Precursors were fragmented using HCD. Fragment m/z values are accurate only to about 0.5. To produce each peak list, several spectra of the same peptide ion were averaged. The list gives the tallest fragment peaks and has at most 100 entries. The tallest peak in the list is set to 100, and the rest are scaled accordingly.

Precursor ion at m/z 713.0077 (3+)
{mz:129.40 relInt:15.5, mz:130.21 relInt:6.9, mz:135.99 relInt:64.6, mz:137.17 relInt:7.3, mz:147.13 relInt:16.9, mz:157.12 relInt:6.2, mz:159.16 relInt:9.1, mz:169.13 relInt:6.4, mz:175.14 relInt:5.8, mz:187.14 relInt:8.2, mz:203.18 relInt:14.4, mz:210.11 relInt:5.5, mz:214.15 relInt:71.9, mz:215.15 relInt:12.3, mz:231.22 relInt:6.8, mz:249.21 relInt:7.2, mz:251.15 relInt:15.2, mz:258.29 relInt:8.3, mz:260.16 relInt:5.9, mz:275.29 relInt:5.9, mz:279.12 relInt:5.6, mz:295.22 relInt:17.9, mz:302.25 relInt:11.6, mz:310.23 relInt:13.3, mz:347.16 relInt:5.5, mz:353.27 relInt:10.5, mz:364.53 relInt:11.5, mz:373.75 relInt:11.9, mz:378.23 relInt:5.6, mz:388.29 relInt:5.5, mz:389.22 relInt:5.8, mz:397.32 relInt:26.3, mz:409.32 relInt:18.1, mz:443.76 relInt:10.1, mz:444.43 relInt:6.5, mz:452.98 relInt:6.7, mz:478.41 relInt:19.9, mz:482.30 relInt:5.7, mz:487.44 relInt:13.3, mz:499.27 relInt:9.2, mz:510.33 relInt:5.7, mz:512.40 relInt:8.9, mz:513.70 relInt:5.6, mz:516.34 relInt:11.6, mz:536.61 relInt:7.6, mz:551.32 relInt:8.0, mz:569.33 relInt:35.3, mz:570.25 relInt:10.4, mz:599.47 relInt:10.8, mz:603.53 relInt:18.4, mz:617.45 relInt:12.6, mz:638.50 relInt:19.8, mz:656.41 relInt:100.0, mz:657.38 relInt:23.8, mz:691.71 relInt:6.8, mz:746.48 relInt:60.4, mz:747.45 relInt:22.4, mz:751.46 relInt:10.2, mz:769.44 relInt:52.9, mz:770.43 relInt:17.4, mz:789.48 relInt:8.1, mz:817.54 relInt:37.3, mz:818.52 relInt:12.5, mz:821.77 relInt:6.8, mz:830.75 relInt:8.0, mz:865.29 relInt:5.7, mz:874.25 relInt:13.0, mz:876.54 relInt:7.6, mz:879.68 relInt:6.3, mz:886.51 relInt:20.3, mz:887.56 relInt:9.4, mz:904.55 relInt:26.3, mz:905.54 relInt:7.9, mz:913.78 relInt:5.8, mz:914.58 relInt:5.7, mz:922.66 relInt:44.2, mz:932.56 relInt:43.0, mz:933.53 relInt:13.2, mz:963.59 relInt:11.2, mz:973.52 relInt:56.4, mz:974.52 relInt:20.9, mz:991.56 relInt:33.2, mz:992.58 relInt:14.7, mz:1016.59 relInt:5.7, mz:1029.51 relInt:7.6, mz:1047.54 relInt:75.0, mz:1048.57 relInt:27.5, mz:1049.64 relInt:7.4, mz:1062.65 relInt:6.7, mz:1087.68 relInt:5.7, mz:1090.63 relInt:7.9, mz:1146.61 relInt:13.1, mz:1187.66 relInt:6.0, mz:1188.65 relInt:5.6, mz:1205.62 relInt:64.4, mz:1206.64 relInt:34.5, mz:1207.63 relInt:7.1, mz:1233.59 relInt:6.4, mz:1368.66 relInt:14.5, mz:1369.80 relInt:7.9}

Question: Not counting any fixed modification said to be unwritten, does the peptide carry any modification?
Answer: No modifications to list.

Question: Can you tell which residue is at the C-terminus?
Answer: It is lysine (K).

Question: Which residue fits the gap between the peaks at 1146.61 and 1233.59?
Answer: The gap amounts to 86.98; the matching residue is serine (S) at residue mass 87.03.

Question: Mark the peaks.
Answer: 147.13 (y1+); 310.23 (y2+); 397.32 (y3+); 512.40 (y4+); 569.33 (y5+); 656.41 (y6+); 769.44 (y7+); 932.56 (y8+); 1047.54 (y9+); 1146.61 (y10+); 1233.59 (y11+); 353.27 (b3+); 516.34 (b4+); 617.45 (b5+); 746.48 (b6+); 373.75 (b6++); 817.54 (b7+); 409.32 (b7++); 904.55 (b8+); 452.98 (b8++); 1090.63 (b10+); 1205.62 (b11+); 603.53 (b11++); 1368.66 (b12+); 551.32 (y5-H2O+); 751.46 (y7-H2O+); 1029.51 (y9-H2O+); 499.27 (b4-NH3+); 599.47 (b5-H2O+); 886.51 (b8-H2O+); 973.52 (b9-H2O+); 487.44 (b9-H2O++); 1187.66 (b11-H2O+); 789.48 (a7+); 876.54 (a8+); 135.99 (immonium Y); 570.25 (y5+ M+1); 657.38 (y6+ M+1); 747.45 (b6+ M+1); 770.43 (y7+ M+1); 818.52 (b7+ M+1); 933.53 (y8+ M+1); 974.52 (b9-H2O+ M+1); 1048.57 (y9+ M+1); 1206.64 (b11+ M+1); 1369.80 (b12+ M+1)

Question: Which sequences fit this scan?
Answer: {"RPVYTEASSVDYLSGDSYK": "very strong, 99%"}

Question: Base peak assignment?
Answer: m/z 656.41 is identified as y6+, representing the last 6 residues (SGDSYK), charge 1+.

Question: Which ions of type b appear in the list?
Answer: b3, b4, b5, b6, b7, b8, b10, b11 and b12.

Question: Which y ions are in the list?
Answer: y1, y2, y3, y4, y5, y6, y7, y8, y9, y10 and y11.